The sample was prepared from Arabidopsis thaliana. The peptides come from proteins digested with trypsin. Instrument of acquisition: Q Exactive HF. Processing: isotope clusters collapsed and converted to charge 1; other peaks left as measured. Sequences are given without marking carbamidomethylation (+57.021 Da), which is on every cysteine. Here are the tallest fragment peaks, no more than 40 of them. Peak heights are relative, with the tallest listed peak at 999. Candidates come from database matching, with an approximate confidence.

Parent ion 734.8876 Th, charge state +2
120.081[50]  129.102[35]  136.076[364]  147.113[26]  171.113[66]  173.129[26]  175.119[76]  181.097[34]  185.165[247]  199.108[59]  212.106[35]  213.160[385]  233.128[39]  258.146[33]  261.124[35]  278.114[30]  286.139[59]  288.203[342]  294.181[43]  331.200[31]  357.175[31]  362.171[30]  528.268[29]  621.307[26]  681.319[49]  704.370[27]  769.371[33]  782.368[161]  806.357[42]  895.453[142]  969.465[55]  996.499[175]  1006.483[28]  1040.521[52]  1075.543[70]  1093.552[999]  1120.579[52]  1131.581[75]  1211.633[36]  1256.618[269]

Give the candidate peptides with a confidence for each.
VLYPTLTDYDIR
Probability: 99%
Lower-ranked matches: n/a

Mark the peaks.
y9+ 1093.552
b2+ 213.160
imm(Y) 136.076
y2+ 288.203
y10+ 1256.618
a2+ 185.165
y8+ 996.499
y6+ 782.368
y7+ 895.453
y1+ 175.119
y9-H2O+ 1075.543
PT-CO internal 171.113
PT internal 199.108
y5+ 681.319
YP-CO internal 233.128
YP internal 261.124
PT-H2O internal 181.097
YPT internal 362.171
PTLTD internal 528.268

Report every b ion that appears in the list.
b2.

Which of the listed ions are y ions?
y1, y2, y5, y6, y7, y8, y9 and y10.